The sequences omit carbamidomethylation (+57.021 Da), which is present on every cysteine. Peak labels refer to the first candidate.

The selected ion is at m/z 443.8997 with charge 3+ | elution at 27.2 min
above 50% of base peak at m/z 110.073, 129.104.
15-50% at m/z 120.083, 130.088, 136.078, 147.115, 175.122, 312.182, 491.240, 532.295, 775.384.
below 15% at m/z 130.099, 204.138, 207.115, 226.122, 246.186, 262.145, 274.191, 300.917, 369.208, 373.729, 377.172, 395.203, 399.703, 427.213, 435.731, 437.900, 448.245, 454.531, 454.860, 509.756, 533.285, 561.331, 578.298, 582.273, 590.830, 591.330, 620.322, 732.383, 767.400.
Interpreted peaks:
- y1 +R, 175.122
- y2 +H, 312.182
- y3 +D, 427.213
- y7^2, 399.703
- b4, 532.295
- b7 +AGD, 775.384
- b9^2 +KD, 509.756
- b10^2 +H, 578.298
- p-18^3, 437.900
- imm H, 110.073
- imm F, 120.083
Peptide: FRLDAGDKDHR
Probability correct: 0.99
Modified residues: none
Elemental formula: C56H88N20O18
Theoretical neutral mass: 1328.6585 Da
Mass error: +14.1 ppm
Share of listed intensity explained: 35%
Cleavages seen: 5 of 10
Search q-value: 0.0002
Precursor neutral mass: 1328.677 Da
Order not fixed by the main ion series: F1-D4, A5-D7
Likely also present: FYRDGKLETAK [z=3] - y1 147.115, y4 448.245, y5 561.331, b4 582.273, b6 767.400

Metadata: Recorded for this sample: material: bacterial cells; medium: meat simulation medium; time: exponential growth phase. Protease: trypsin. Acquisition details: instrument Q Exactive HF-X, fragmentation HCD.